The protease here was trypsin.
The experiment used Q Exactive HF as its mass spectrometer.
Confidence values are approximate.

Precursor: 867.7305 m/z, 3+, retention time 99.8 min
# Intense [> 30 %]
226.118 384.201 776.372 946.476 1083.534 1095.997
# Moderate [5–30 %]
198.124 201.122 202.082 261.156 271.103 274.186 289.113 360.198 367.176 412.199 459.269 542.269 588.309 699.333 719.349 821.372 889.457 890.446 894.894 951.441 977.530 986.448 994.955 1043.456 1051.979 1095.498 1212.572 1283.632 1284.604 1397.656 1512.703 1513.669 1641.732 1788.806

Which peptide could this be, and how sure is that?
* GPAWSNSLFEDNAEHGLGMEVGQR	very high

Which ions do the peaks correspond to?
198.124 → a3
201.122 → int SL
202.082 → int SN
226.118 → b3
271.103 → int SNS-H2O
289.113 → int SNS
360.198 → y3
384.201 → a4
412.199 → b4
459.269 → y4
542.269 → y10^2
588.309 → y5
699.333 → y13^2
719.349 → y6
776.372 → y7
821.372 → y15^2
889.457 → y8
894.894 → y16^2
946.476 → y9
951.441 → y17^2
986.448 → y18-NH3^2
994.955 → y18^2
1043.456 → y19-NH3^2
1051.979 → y19^2
1083.534 → y10
1095.498 → y20^2
1095.997 → y20^2 M+1
1212.572 → y11
1283.632 → y12
1397.656 → y13
1512.703 → y14
1641.732 → y15
1788.806 → y16

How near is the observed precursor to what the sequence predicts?
m/z calculated: 867.7311. Resulting error: -0.7 ppm.